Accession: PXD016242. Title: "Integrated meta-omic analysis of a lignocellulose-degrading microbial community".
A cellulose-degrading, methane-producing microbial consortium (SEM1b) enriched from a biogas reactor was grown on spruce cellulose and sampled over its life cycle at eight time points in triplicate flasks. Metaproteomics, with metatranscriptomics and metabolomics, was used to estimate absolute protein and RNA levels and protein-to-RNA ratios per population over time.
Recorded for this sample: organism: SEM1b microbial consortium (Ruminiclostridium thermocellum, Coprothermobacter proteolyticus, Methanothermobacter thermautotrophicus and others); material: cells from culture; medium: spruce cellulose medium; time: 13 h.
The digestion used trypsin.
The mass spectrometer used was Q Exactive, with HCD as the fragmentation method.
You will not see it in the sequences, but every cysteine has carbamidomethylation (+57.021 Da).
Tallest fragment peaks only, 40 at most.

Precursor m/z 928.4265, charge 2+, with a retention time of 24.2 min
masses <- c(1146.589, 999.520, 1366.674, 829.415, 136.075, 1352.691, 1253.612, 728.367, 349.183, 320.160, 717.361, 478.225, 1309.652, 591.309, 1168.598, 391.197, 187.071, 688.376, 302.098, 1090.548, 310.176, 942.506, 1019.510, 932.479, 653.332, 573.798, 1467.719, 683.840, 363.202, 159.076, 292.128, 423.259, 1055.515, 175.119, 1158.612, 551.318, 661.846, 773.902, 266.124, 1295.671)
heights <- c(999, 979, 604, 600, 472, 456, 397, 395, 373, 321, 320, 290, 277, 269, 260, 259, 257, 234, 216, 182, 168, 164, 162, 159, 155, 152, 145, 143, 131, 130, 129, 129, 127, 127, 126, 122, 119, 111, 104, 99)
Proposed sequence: GEDSTGYFGLTHLESSR (0.99)
Modifications: none
Formula: C79H118N22O30
Mass error: +0.0 ppm
Share of listed intensity explained: 61%
Bond coverage: 14 of 16
Organism: Coprothermobacter proteolyticus
Neutral mass: 1854.838 Da
Residues the ladder does not order: G1-E2
Ion assignments: 1146.589 [y(10)], 999.520 [y(9)], 1366.674 [y(12)], 829.415 [y(7)], 136.075 [Imm-Y], 728.367 [y(6)], 349.183 [y(3)], 478.225 [y(4)], 1309.652 [y(11)], 591.309 [y(5)], 187.071 [b(2)], 302.098 [b(3)], 942.506 [y(8)], 573.798 [y(10)(2+)], 1467.719 [y(13)], 683.840 [y(12)(2+)], 159.076 [a(2)], 175.119 [y(1)]